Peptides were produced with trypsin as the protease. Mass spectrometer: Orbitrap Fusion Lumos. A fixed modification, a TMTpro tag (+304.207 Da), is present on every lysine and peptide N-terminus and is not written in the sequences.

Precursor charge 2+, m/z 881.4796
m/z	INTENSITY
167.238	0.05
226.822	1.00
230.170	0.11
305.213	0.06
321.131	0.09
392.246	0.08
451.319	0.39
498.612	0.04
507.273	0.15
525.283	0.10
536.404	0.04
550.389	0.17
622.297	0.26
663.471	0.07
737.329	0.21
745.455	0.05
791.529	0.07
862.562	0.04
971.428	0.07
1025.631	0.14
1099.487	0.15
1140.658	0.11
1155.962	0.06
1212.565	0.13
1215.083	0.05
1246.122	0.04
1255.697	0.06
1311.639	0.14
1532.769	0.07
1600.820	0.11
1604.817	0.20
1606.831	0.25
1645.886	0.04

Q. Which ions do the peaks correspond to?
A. y(1) = 451.319 | b(3) = 622.297 | b(4) = 737.329 | y(2) = 550.389 | b(2) = 507.273 | b(7) = 1099.487 | y(6) = 1025.631 | b(9) = 1311.639 | b(8) = 1212.565 | y(7) = 1140.658 | b(1) = 392.246 | y(3) = 663.471 | b(6) = 971.428 | y(4) = 791.529 | tag ion = 305.213 | y(5) = 862.562

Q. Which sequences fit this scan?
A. SDN(+0.98)DYAQLVK
Conf.: very high, 99%

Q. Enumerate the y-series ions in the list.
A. y1, y2, y3, y4, y5, y6 and y7.

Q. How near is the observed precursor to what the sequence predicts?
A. Theory gives m/z 881.4794; the error is then +0.3 ppm.

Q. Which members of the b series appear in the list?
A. b1, b2, b3, b4, b6, b7, b8 and b9.

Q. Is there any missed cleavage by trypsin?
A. None present.